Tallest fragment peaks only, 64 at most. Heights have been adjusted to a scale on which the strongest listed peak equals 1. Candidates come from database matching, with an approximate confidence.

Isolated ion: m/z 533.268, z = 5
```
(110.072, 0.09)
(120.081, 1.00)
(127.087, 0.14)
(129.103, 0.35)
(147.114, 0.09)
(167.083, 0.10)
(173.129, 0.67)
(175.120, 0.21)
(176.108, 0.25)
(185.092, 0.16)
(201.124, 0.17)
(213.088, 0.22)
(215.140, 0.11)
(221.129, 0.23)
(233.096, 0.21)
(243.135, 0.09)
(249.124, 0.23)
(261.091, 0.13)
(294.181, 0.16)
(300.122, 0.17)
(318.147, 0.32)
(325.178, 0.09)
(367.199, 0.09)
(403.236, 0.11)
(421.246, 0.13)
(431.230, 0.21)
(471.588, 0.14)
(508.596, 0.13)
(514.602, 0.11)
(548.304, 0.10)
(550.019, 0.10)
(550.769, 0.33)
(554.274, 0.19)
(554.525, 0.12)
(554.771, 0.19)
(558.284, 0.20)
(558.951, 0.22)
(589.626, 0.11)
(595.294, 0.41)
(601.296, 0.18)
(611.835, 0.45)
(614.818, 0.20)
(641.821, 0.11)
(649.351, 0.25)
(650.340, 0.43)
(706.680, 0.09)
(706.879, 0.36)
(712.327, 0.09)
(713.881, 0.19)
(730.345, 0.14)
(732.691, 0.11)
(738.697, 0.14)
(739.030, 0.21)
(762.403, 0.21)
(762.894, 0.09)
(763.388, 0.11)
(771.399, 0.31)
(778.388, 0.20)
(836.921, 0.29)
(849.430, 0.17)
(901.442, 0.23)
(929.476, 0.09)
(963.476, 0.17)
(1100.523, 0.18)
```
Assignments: imm H at 110.072 | imm F at 120.081 | int. SI-CO at 173.129 | y1 at 175.120 | int. PD-CO at 185.092 | int. SI at 201.124 | int. PD at 213.088 | int. LE-CO at 215.140 | a2 at 221.129 | int. TM at 233.096 | int. LE at 243.135 | b2 at 249.124 | int. EM at 261.091 | int. PDS at 300.122 | b3-H2O at 318.147 | y5++ at 325.178 | b4-H2O at 431.230 | y12+++ at 471.588 | y13+++ at 514.602 | y4 at 548.304 | y9++ at 550.769 | y14+++ at 558.284 | y15+++ at 601.296 | y10++ at 614.818 | y11-NH3++ at 641.821 | y5 at 649.351 | y11++ at 650.340 | y12++ at 706.879 | b7-H2O at 730.345 | y19+++ at 738.697 | y19+++ isotope at 739.030 | y13-H2O++ at 762.403 | y13-NH3++ at 762.894 | y13++ at 771.399 | y6 at 778.388 | y14++ at 836.921 | y7 at 849.430 | y15++ at 901.442 | y8 at 963.476 | y9 at 1100.523
Possible peptides:
1. FTSIPDSLEMELAKHNAETMNKR [near certain, 99%]
Calculated monoisotopic mass: 2661.2891 Da | Bonds covered: 15 of 22 | Protein match: Nebulin isoform X1 (NEB, A0ABM5F1Q5)

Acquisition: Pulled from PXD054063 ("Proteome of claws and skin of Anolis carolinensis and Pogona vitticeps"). Species in the dataset: Anolis carolinensis and Pogona vitticeps. Experimental condition: material: back skin. Protein digestion was performed with trypsin. The measurements used Orbitrap Exploris 480 as the mass spectrometer and HCD for fragmentation.